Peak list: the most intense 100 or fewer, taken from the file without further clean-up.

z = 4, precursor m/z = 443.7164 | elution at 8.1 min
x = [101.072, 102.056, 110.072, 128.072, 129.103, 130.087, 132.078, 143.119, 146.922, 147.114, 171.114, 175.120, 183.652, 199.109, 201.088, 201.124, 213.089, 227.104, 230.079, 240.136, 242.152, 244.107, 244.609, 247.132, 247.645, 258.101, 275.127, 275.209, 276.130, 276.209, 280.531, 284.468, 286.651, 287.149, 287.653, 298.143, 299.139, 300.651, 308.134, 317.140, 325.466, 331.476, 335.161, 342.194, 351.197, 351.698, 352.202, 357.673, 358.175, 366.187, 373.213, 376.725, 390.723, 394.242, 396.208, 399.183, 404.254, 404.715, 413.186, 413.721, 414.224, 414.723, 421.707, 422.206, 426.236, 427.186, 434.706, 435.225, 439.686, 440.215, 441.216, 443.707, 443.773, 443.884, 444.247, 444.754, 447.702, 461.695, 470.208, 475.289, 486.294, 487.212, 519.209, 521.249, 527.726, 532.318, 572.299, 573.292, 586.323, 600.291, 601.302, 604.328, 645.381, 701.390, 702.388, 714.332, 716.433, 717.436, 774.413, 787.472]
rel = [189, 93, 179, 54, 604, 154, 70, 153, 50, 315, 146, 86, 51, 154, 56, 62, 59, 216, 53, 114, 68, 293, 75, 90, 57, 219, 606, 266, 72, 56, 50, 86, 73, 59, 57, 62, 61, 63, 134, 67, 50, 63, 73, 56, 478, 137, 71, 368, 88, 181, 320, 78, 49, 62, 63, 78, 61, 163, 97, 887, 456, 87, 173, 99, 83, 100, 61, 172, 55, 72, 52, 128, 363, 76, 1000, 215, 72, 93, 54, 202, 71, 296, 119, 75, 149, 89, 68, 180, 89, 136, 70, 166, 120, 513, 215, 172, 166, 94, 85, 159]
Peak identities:
| m/z | ion |
|---|---|
| 275.127 | b(2) |
| 129.103 | y(1)-H2O |
| 701.390 | y(6) |
| 351.197 | y(6)^2 |
| 357.673 | b(6)^2 |
| 147.114 | y(1) |
| 487.212 | b(4) |
| 244.107 | b(4)^2 |
| 275.209 | y(2) |
| 227.104 | internal PE |
| 702.388 | y(6) isotope |
| 475.289 | y(4) |
| 101.072 | Imm-Q |
| 110.072 | Imm-H |
| 421.707 | b(7)^2 |
| 714.332 | b(6) |
| 604.328 | y(5) |
| 199.109 | internal PE-CO |
| 130.087 | y(1)-NH3 |
| 527.726 | b(9)-NH3^2 |
| 351.698 | y(6)^2 isotope |
| 600.291 | b(5) |
| 427.186 | internal PEAE |
| 422.206 | b(7)^2 isotope |
| 413.186 | b(7)-NH3^2 |
| 102.056 | Imm-E |
| 247.132 | a(2) |
| 586.323 | y(5)-H2O |
| 358.175 | b(6)^2 isotope |
| 244.609 | b(4)^2 isotope |
| 521.249 | y(9)-NH3^2 |
| 276.130 | b(2) isotope |
| 440.215 | internal PDLN |
| 352.202 | y(6)^2 2nd isotope |
| 572.299 | a(5) |
| 300.651 | b(5)^2 |
| 298.143 | internal PEA |
| 404.254 | y(3) |
| 213.089 | internal PD |
| 342.194 | y(6)-H2O^2 |
| 201.088 | internal EA |
| 470.208 | b(8)-NH3^2 |
| 230.079 | internal ND |
Peptide: HHPDLNQNDPEAEKK [99%]
Mods: none; Molecular formula: C74H114N24O27; Monoisotopic mass: 1770.8285 Da; Precursor neutral mass: 1770.836 Da

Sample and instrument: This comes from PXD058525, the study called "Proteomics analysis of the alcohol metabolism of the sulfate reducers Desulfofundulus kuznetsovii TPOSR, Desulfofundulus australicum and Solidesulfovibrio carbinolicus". Experimental condition: material: cells; genotype: wild type; treatment: electron donor: methanol; dose: 20 mM; medium: sulfate basal medium with cobalt and vitamin B12; time: mid-exponential phase. Protease for the digest: trypsin. Acquisition details: instrument Orbitrap Exploris 480, fragmentation HCD.